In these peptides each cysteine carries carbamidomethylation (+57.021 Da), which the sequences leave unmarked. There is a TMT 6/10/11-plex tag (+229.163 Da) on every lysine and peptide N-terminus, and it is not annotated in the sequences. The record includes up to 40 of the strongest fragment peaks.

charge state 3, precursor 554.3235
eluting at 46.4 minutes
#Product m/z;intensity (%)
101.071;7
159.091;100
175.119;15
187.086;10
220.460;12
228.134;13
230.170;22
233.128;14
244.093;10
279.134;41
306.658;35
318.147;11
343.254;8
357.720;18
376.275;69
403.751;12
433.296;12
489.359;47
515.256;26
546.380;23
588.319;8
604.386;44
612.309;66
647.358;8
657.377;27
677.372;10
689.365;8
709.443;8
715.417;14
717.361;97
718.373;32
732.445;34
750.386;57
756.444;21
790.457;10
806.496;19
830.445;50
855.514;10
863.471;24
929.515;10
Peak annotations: y1 376.275; y2 489.359; y3 604.386; y4 732.445; b4 588.319; b5 717.361; b6 830.445; b7 929.515; y4-17 715.417; y4-18^2 357.720; a5 689.365; Imm-Q 101.071; whole tag 230.170
Candidate: GDVSEIVQDLK [0.99]
Modifications: only the fixed ones
Elemental formula: C67[13C]8H127N15[15N]2O24
Theoretical neutral mass: 1659.9449 Da
Precursor error: +2.3 ppm
Intensity explained: 40%
Bonds covered: 7 of 10
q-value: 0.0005
Organism: Oceanidesulfovibrio marinus

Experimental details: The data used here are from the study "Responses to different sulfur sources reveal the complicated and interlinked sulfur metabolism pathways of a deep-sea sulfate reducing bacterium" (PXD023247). organism=Oceanidesulfovibrio marinus. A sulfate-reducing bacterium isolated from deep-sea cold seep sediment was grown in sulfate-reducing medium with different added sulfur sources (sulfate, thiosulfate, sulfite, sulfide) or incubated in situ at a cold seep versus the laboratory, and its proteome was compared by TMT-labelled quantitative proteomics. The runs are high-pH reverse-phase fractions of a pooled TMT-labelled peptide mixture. Digestion protease: trypsin. Spectra were recorded on Q Exactive Plus using HCD fragmentation.